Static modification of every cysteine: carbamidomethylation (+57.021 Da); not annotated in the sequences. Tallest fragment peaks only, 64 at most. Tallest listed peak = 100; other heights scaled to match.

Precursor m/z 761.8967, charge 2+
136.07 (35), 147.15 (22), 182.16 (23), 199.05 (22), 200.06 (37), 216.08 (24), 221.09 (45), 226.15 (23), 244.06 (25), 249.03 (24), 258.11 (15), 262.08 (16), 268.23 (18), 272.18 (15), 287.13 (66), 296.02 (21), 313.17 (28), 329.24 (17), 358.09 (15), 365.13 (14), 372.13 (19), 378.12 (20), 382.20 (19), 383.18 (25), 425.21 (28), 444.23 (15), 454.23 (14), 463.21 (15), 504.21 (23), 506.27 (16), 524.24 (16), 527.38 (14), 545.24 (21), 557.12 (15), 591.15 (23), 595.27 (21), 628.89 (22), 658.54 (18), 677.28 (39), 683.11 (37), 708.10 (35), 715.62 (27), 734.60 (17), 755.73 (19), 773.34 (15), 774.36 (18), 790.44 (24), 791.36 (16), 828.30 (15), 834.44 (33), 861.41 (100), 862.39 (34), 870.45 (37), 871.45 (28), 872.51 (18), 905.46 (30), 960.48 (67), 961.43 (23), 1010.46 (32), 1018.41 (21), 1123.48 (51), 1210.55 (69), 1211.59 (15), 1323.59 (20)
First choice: QAISYVAISENTAR
Match confidence: 99%
PTMs: none
Molecular formula: C65H107N19O23
Theoretical neutral mass: 1521.7787 Da
Cleavages seen: 7 of 13
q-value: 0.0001
Taxon: Trichodesmium erythraeum
Observed mass: 1521.779 Da
Peak identities:
- y(6), 677.28
- y(7), 790.44
- y(8), 861.41
- y(9), 960.48
- y(10), 1123.48
- y(11), 1210.55
- y(12), 1323.59
- b(2), 200.06
- b(3), 313.17
- y(3)-H2O, 329.24
- y(4)-NH3, 444.23
- y(7)-NH3, 773.34
- b(2)-H2O, 182.16
- b(4)-H2O, 382.20
- b(4)-NH3, 383.18
- b(5)-H2O, 545.24
- a(4), 372.13
- a(9), 905.46
- imm. Y, 136.07
- y(8) isotope, 862.39
- y(9) isotope, 961.43
- y(11) isotope, 1211.59

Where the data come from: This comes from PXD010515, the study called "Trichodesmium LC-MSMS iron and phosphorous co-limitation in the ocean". The origin of the sample is Trichodesmium erythraeum IMS101. Recorded for this sample: strain: IMS101. The protease used was trypsin. MS/MS acquired on Orbitrap Fusion. Fragments were measured at unit resolution, so match them within 0.5 m/z.